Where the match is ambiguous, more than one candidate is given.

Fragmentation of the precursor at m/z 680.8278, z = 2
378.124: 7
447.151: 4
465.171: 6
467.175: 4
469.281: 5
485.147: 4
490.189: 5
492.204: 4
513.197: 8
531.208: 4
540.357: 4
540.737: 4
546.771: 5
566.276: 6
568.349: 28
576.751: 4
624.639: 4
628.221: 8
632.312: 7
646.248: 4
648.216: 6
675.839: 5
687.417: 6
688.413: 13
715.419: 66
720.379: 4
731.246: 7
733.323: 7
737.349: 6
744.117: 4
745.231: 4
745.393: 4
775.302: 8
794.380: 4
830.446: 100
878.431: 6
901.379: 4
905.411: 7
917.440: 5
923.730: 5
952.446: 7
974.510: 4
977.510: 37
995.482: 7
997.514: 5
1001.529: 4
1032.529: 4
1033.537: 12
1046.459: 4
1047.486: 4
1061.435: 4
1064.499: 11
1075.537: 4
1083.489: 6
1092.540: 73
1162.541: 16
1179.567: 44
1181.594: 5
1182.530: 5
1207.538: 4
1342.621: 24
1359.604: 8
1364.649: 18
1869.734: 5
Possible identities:
1. VVRNVFDFDSY (confidence 0.99)
Elemental formula: C63H89N15O19 | Monoisotopic mass: 1359.6459 Da | Precursor mass error: -3.6 ppm | Bonds covered: 7 of 10
Assignments:
ion	m/z
y4	531.208
b4	469.281
b5	568.349
b6	715.419
b7	830.446
b8	977.510
b9	1092.540
b9^2+	546.771
b10	1179.567
y4-H2O	513.197
y5-H2O	628.221
y6-H2O	775.302
a5	540.357
a6	687.417
int(DFD)	378.124

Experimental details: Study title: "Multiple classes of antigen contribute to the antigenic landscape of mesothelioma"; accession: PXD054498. Species: Homo sapiens. Experimental condition: material: pleural effusion cells; clinical group: epithelioid malignant pleural mesothelioma; extract: HLA class I peptides (W6/32 immunoprecipitation). Peptides analyzed as is, no protease digest. For these measurements the instrument was Bruker Daltonics timsTOF series.